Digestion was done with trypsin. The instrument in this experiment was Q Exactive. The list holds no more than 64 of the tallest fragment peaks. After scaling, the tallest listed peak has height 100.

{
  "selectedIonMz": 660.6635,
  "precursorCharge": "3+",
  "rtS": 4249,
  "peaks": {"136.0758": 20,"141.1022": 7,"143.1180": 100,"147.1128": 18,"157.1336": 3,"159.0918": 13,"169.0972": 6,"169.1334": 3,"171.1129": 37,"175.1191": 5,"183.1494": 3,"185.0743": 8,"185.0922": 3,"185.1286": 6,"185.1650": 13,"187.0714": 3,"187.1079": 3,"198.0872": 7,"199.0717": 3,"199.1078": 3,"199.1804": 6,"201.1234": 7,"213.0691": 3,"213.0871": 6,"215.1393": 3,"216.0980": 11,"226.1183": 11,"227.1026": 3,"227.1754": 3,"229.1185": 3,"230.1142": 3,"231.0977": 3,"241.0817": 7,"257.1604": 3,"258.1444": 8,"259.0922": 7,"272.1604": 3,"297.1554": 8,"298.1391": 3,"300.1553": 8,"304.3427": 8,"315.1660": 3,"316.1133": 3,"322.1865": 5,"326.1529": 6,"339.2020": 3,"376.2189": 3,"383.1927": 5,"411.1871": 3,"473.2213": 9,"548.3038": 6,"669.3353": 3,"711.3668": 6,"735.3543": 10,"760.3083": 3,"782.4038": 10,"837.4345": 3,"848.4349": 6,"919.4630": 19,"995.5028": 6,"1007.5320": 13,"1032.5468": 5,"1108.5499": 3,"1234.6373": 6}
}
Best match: GIEEGLM(ox)TTIHAYTATQK
Assignment confidence: very strong
Next best: nothing close
Elemental formula: C85H138N22O30S | Mass error: +0.8 ppm | Matched intensity: 57% | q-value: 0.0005 | Specificity: one end was not made by the enzyme
Fragment ions: {"136.0758": "Y immonium", "143.1180": "a2", "147.1128": "y1", "171.1129": "b2", "187.0714": "internal EG", "215.1393": "internal TI", "230.1142": "internal TQ", "231.0977": "internal EE-CO", "241.0817": "internal EE-H2O", "257.1604": "y2-H2O", "258.1444": "y2-NH3", "259.0922": "internal EE", "272.1604": "a3", "300.1553": "b3", "316.1133": "internal EEG", "322.1865": "internal IHA", "376.2189": "y3", "383.1927": "y7-NH3++", "411.1871": "b4-H2O", "548.3038": "y5", "711.3668": "y6", "782.4038": "y7", "919.4630": "y8", "1032.5468": "y9", "1234.6373": "y11"}